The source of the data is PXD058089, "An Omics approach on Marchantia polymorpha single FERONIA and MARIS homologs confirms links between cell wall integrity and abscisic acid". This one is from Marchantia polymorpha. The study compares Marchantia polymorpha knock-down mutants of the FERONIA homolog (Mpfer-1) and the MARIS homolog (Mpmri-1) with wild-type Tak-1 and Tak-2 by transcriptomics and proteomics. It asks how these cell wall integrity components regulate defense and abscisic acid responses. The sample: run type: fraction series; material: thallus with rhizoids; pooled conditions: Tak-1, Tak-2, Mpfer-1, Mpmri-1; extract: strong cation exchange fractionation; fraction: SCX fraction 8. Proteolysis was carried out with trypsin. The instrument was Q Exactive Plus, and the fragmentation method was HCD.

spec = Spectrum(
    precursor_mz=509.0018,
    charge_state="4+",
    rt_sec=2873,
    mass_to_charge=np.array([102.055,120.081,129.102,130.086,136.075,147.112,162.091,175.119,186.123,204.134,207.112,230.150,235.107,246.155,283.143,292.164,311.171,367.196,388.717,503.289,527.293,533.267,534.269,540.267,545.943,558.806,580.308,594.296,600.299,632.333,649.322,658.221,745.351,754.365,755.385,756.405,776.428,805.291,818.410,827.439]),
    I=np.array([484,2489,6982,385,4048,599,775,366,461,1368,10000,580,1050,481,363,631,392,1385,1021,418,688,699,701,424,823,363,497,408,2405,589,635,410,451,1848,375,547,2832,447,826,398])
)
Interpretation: SFYKEDEETKPVNVYGK, near certain, 99%
PTMs: none
Explained intensity: 85%
Bonds covered: 11 of 16
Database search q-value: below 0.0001
Order not fixed by the main ion series: E5-D6, T9-K10, P11-V12, N13-V14
Labelled peaks:
imm(E): 102.055
imm(F): 120.081
y1-H2O: 129.102
y1-NH3: 130.086
imm(Y): 136.075
y1: 147.112
y2-H2O: 186.123
y2: 204.134
a2: 207.112
internal-TK: 230.150
b2: 235.107
internal-YK: 292.164
internal-PVN: 311.171
y3: 367.196
y7++: 388.717
y9++: 503.289
y14+++: 545.943
y10-H2O++: 558.806
y5: 580.308
y15+++: 600.299
y11++: 632.333
y16+++: 649.322
y13++: 754.365
y7: 776.428
y14++: 818.410